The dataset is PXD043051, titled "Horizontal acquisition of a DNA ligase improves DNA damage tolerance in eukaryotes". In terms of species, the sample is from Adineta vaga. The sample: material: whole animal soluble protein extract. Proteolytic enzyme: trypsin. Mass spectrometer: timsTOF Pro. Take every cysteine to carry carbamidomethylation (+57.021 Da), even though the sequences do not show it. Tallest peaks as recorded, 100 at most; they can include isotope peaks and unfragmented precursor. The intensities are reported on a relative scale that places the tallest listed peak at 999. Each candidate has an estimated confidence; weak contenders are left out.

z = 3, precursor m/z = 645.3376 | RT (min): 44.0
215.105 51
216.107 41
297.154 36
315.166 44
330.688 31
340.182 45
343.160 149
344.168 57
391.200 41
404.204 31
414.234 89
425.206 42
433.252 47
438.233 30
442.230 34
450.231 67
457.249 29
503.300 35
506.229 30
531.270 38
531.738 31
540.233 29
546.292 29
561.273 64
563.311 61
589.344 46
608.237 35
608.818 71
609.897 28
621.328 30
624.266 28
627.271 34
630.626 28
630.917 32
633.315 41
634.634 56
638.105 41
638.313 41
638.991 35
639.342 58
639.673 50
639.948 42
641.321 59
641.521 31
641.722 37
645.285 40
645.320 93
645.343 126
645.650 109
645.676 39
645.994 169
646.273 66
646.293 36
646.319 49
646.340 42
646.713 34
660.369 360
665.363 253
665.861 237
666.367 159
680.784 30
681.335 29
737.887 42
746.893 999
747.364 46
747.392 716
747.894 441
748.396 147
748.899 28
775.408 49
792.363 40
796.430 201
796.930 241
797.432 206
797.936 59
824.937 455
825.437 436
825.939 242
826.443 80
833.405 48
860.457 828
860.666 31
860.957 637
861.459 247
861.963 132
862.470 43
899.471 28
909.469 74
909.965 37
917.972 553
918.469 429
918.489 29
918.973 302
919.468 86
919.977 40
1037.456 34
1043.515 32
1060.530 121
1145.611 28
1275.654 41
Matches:
1. VDAGVYIRPSSEPLSSTR: firm
Elemental formula: C83H136N24O29
Monoisotopic mass: 1932.9905 Da
Intensity explained: 80%
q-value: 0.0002
Stretches of unproven order: P9-S11, S15-R18
Assignments: y4+ (450.231); y5+ (563.311); y6+ (660.369); y6++ (330.688); y10+ (1060.530); y11++ (608.818); y12++ (665.363); y13++ (746.893); y14++ (796.430); y15++ (824.937); y16++ (860.457); y17++ (917.972); b2+ (215.105); b4+ (343.160); b5+ (442.230); b11+ (1145.611); y5-NH3+ (546.292); y10-NH3+ (1043.515); y13-H2O++ (737.887); y17-NH3++ (909.469); a4+ (315.166); a5+ (414.234); precursor-H2O+++ (639.342); precursor+++ (645.343); int(AGVY) (391.200); precursor-H2O+++ M+1 (639.673); precursor+++ M+1 (645.676); y12++ M+1 (665.861); y12++ M+2 (666.367); y13++ M+1 (747.392); y13++ M+2 (747.894); y13++ M+3 (748.396); y14++ M+1 (796.930); y14++ M+2 (797.432); y14++ M+3 (797.936); y15++ M+1 (825.437); y15++ M+2 (825.939); y15++ M+3 (826.443); y16++ M+1 (860.957); y16++ M+2 (861.459); y16++ M+3 (861.963); y17-NH3++ M+1 (909.965); y17++ M+1 (918.469); y17++ M+2 (918.973); y17++ M+3 (919.468)